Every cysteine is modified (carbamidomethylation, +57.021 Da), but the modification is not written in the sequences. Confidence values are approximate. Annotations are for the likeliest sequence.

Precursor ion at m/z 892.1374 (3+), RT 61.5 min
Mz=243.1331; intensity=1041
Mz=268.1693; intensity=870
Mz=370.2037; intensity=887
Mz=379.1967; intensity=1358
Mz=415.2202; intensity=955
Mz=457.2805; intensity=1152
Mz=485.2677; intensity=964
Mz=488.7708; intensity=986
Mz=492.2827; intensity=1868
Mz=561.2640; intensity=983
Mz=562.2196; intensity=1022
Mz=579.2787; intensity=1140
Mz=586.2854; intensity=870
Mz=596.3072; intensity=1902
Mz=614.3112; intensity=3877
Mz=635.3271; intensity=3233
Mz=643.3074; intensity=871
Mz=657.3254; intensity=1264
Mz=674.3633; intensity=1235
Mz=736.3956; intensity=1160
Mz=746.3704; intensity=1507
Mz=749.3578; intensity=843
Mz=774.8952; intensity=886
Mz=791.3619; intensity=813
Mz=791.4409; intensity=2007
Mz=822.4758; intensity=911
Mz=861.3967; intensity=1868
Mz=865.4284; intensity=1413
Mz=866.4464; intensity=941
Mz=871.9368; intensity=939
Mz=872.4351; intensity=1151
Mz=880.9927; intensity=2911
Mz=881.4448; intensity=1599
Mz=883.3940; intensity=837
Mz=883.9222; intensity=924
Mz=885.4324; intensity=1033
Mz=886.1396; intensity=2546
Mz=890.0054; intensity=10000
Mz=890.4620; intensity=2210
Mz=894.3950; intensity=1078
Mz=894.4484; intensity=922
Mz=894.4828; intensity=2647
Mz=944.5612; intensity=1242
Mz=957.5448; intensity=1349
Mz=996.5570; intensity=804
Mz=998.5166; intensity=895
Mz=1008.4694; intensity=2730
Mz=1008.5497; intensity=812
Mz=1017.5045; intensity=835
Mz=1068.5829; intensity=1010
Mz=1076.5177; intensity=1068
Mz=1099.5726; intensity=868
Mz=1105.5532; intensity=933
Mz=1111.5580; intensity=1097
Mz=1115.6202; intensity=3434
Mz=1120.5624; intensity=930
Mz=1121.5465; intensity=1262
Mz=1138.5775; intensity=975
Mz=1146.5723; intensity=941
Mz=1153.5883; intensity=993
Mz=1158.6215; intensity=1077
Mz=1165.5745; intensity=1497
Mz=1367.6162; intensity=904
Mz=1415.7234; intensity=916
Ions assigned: {"b3-H2O": 268.1693, "b12-NH3^2": 674.3633, "y6": 736.3956, "parent-H2O^3": 886.1396, "b8": 944.5612, "y8": 996.5570, "y17^2": 1017.5045, "y9": 1111.5580, "y19^2": 1138.5775}
Hits:
- IATLELFRPHGEAQDFLFIATER	probable, 90%
Molecular formula: C123H188N32O35; Monoisotopic mass: 2673.3915 Da; Precursor mass error: -0.4 ppm; Bonds covered: 6 of 22

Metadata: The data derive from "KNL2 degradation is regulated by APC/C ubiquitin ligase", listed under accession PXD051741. The sample originates from Arabidopsis thaliana. Experimental condition: extract: IgG bead affinity purification, in-gel tryptic digest. The proteins were cleaved with trypsin. Analysis was carried out on maXis.